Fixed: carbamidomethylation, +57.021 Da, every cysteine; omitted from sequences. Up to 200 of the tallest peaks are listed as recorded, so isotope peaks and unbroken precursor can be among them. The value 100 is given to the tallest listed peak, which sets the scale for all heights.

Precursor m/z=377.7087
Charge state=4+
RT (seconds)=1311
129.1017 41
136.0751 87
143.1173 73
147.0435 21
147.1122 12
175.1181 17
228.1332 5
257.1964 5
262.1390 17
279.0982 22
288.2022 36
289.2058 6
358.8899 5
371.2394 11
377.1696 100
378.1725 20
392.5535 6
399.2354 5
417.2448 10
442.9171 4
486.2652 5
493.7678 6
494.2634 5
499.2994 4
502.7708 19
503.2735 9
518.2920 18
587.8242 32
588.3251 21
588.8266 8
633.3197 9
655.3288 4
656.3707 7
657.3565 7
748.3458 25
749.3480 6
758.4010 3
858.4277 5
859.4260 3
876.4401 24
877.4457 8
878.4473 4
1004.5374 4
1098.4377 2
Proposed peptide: YGIGLKKDDTELR (0.99)
Modifications: none; Monoisotopic mass: 1506.8042 Da; Precursor mass error: +1.0 ppm; Explained intensity: 51%; Bonds covered: 9 of 12
Fragment assignments: 175.1181 [y1] | 288.2022 [y2] | 417.2448 [y3] | 518.2920 [y4] | 633.3197 [y5] | 748.3458 [y6] | 876.4401 [y7] | 1004.5374 [y8] | 502.7708 [y8^2] | 587.8242 [y10^2] | 399.2354 [y3-H2O] | 858.4277 [y7-H2O] | 493.7678 [y8-H2O^2] | 486.2652 [b5-H2O] | 503.2735 [precursor^3] | 228.1332 [internal GIG] | 257.1964 [internal KK] | 136.0751 [immonium Y] | 289.2058 [y2+i] | 588.3251 [y10^2+i] | 588.8266 [y10^2+2i] | 749.3480 [y6+i] | 859.4260 [y7-H2O+i] | 877.4457 [y7+i] | 878.4473 [y7+2i]

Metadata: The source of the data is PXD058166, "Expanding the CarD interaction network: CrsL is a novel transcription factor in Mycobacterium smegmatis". The analysed material came from Mycolicibacterium smegmatis. Conditions of this sample: material: cells; genotype: ApeB-FLAG; treatment: anhydrotetracycline induction; dose: 10 ng/mL anhydrotetracycline; time: stationary phase (24 h); medium: Middlebrook 7H9 with 0.2% glycerol and 0.05% Tween 80; extract: anti-FLAG immunoprecipitation eluate. The proteins underwent trypsin digestion. The fragmentation method was HCD, and the measurements were made on Orbitrap Fusion Lumos.